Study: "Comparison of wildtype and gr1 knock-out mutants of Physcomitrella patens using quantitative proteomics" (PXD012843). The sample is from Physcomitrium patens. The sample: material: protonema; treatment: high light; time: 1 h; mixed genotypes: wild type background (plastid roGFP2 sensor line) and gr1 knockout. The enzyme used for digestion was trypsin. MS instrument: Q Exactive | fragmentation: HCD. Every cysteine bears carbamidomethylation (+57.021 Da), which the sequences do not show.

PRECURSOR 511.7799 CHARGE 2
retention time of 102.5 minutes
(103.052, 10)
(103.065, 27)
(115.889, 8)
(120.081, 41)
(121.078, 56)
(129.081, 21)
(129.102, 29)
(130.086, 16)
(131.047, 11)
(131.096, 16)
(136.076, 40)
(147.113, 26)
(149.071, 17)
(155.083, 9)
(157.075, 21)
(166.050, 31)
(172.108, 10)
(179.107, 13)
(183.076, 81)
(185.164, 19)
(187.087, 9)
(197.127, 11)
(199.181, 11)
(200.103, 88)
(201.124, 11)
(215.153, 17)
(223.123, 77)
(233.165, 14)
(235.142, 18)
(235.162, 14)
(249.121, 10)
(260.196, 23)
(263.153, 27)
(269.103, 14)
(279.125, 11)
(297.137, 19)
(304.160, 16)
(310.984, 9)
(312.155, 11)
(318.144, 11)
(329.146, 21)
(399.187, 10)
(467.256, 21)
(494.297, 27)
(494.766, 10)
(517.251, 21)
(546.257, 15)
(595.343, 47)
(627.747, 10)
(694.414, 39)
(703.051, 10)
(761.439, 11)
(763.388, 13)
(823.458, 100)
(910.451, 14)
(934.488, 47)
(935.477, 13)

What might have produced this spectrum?
AQEVTSFLK
Match probability: 99%
Lower-ranked matches: none

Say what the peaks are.
823.458 [y7] | 200.103 [b2] | 183.076 [b2-NH3] | 595.343 [y5] | 934.488 [y8-NH3] | 120.081 [imm. F] | 694.414 [y6] | 129.102 [y1-H2O] | 494.297 [y4] | 147.113 [y1] | 260.196 [y2] | 467.256 [y8-H2O++] | 329.146 [b3] | 130.086 [y1-NH3] | 201.124 [int. VT] | 172.108 [a2]

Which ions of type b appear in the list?
b2 and b3.

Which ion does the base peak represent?
m/z 823.458, ion y7, the last 7 residues (EVTSFLK), charge 1+.

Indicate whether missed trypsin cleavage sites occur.
No missed cleavages.